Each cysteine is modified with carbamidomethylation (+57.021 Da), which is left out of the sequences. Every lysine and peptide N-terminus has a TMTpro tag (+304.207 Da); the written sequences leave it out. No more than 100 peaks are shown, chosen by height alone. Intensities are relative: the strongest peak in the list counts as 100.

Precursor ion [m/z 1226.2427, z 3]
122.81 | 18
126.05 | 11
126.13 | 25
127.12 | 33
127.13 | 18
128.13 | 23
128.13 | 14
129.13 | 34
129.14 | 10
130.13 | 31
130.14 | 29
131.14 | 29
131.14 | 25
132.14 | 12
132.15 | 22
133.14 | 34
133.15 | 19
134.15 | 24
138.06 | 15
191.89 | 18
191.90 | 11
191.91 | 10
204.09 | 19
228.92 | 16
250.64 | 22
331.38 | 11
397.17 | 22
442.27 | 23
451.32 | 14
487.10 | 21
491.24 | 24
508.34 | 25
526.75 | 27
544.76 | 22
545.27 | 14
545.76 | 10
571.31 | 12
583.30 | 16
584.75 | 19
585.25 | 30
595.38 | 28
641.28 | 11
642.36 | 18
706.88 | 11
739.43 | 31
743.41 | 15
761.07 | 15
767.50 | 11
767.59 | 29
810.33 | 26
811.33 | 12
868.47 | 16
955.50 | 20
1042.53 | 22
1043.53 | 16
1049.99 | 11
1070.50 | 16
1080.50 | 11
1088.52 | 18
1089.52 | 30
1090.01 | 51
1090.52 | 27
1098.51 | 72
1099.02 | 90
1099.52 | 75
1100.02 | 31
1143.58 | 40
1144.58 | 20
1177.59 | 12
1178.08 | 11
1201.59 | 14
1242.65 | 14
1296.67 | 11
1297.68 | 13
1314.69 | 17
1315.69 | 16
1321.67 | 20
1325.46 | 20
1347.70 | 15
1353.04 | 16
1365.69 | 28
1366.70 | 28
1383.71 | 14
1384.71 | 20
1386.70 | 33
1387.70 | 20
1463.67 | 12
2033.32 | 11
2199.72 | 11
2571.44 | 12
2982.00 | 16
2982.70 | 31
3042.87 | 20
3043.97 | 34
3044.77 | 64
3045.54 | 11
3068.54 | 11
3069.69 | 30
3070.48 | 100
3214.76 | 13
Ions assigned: 451.32 (y_1+ +K); 508.34 (y_2+ +G); 595.38 (y_3+ +S); 739.43 (y_5+ +GS); 868.47 (y_6+ +E); 955.50 (y_7+ +S); 1042.53 (y_8+ +S); 1143.58 (y_9+ +T); 1242.65 (y_10+ +V); 1386.70 (y_12+ +GS); 1049.99 (y_20++); 1098.51 (y_21++ +P); 442.27 (b_1+ +H); 571.31 (b_2+ +E); 642.36 (b_3+ +A); 743.41 (b_4+ +T); 1088.52 (b_7+ +SEE); 544.76 (b_7++); 1314.69 (b_9+ +IL); 1089.52 (y_21-H2O++); 1090.01 (y_21-NH3++); 1070.50 (b_7-H2O+); 1296.67 (b_9-H2O+); 1383.71 (b_10-H3PO4+); 1463.67 (b_10-H2O+); 397.17 (internal PPSD); 126.13 (reporter ion); 127.12 (reporter ion); 127.13 (reporter ion); 128.13 (reporter ion); 128.13 (reporter ion); 129.13 (reporter ion); 129.14 (reporter ion); 130.13 (reporter ion); 130.14 (reporter ion); 131.14 (reporter ion); 131.14 (reporter ion); 132.14 (reporter ion); 132.15 (reporter ion); 133.14 (reporter ion); 133.15 (reporter ion); 134.15 (reporter ion); 545.27 (b_7++ isotope); 545.76 (b_7++ 2nd isotope); 1043.53 (y_8+ isotope); 1090.52 (y_21-NH3++ isotope); 1099.02 (y_21++ isotope); 1099.52 (y_21++ 2nd isotope); 1100.02 (y_21++ 3rd isotope); 1144.58 (y_9+ isotope); 1297.68 (b_9-H2O+ isotope); 1315.69 (b_9+ isotope); 1384.71 (b_10-H3PO4+ isotope); 1387.70 (y_12+ isotope)
Assignment: HEATSEEILS(ph)PPSDSGGPDGSVTSSEGSSGK 90%; HEATS(ph)EEILSPPSDSGGPDGSVTSSEGSSGK 5%
Theoretical neutral mass: 3675.6922 Da
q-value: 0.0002
Protein: [F-actin]-monooxygenase MICAL3 (Mical3, Q8CJ19)
Taxon: Mus musculus

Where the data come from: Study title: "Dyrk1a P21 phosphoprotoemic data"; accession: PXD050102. The sample material stems from Mus musculus. Sample conditions: material: whole brain; time: postnatal day 21; extract: phosphopeptide immunoaffinity enrichment. Proteolysis was carried out with trypsin. MS2 spectra: HCD, acquired on Orbitrap Fusion.